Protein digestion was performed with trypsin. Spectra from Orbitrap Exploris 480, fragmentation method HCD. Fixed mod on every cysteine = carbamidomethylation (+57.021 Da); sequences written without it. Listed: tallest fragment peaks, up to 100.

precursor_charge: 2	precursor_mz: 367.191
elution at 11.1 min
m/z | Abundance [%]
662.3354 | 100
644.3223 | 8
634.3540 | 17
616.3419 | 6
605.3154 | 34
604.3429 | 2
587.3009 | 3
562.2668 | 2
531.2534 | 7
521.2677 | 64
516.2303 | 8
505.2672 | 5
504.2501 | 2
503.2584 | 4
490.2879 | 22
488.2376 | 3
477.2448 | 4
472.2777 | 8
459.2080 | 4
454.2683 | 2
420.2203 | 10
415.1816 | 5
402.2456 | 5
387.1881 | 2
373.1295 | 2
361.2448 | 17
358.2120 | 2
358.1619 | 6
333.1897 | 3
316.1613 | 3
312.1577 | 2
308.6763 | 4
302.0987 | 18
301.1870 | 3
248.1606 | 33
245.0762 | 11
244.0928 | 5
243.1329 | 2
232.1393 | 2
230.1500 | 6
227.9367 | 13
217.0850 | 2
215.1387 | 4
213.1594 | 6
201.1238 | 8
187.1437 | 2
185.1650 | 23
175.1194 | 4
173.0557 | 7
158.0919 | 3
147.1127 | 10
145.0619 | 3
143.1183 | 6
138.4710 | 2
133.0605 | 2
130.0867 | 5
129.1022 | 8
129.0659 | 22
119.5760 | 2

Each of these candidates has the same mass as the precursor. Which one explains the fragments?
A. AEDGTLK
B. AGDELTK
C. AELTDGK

B fits best. How many b and y ions does each candidate match? 4 for A, 8 for B and 2 for C.

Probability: 99%
Peak identities:
147.11,y1 +K
248.16,y2 +T
361.24,y3 +L
490.29,y4 +E
605.32,y5 +D
662.34,y6 +G
129.07,b2 +AG
244.09,b3 +D
129.10,y1-H2O
130.09,y1-NH3
230.15,y2-H2O
472.28,y4-H2O
587.30,y5-H2O
644.32,y6-H2O
145.06,GD-CO internal
173.06,GD internal
187.14,LT-CO internal
215.14,LT internal
243.13,EL internal
245.08,DE internal
302.10,GDE internal
358.16,DEL internal
415.18,GDEL internal
459.21,DELT internal